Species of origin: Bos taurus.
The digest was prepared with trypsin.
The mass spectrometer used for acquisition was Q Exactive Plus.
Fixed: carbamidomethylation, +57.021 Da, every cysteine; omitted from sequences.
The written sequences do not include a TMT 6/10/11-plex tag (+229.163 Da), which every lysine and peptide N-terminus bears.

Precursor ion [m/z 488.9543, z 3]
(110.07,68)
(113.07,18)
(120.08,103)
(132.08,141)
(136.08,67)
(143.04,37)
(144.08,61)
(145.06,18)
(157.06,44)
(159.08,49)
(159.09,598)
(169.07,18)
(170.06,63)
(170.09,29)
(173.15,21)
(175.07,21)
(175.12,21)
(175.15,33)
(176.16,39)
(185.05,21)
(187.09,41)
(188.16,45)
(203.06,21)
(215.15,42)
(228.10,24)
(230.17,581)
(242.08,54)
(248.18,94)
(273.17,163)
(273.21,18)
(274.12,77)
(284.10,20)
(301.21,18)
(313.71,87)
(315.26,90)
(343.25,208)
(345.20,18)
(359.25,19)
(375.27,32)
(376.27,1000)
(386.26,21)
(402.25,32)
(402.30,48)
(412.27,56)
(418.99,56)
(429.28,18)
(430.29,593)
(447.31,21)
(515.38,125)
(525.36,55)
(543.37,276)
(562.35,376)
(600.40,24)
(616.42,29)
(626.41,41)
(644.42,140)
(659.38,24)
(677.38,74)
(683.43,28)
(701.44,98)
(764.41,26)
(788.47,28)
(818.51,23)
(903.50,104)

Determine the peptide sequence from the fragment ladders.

A neutral mass of 1463.841 Da follows from the precursor at m/z 488.9543 with charge 3+.

For the y series, read from the C-terminus and start from water plus a proton (19.018):
y1 376.27: +357.25 = K(+229.16)
y2 562.35: +186.08 = W
y3 677.38: +115.03 = D
y4 764.41: +87.03 = S
From: last y ion; to: whole peptide (MH+); difference: 700.44 = residues left unassigned

b series, read from the N-terminus, beginning at a proton (1.007):
b1 343.25: +342.24 = L/I with the terminal +229.16
b2 430.29: +87.04 = S
b3 543.37: +113.08 = L/I
b4 644.42: +101.05 = T
b5 701.44: +57.02 = G
b6 788.47: +87.03 = S
b7 903.50: +115.03 = D
Between the last b ion and the whole peptide (MH+ - H2O): 543.34 = a gap, perhaps K(+229.16) + W

The spectrum matches LSLTGSDWK, whose calculated mass is 1463.839 Da. The masses do not tell L from I, so that choice is not read from the ladders.

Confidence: 99%
Fragment assignments: 145.06 (internal-GS) | 159.08 (internal-TG) | 159.09 (immonium W) | 175.07 (internal-SD-CO) | 185.05 (internal-SD-H2O) | 203.06 (internal-SD) | 230.17 (whole tag) | 273.17 (y2-NH3(2+)) | 315.26 (a1) | 343.25 (b1) | 359.25 (y1-NH3) | 376.27 (y1) | 412.27 (b2-H2O) | 430.29 (b2) | 515.38 (a3) | 525.36 (b3-H2O) | 543.37 (b3) | 562.35 (y2) | 616.42 (a4) | 626.41 (b4-H2O) | 644.42 (b4) | 677.38 (y3) | 683.43 (b5-H2O) | 701.44 (b5) | 764.41 (y4) | 788.47 (b6) | 903.50 (b7)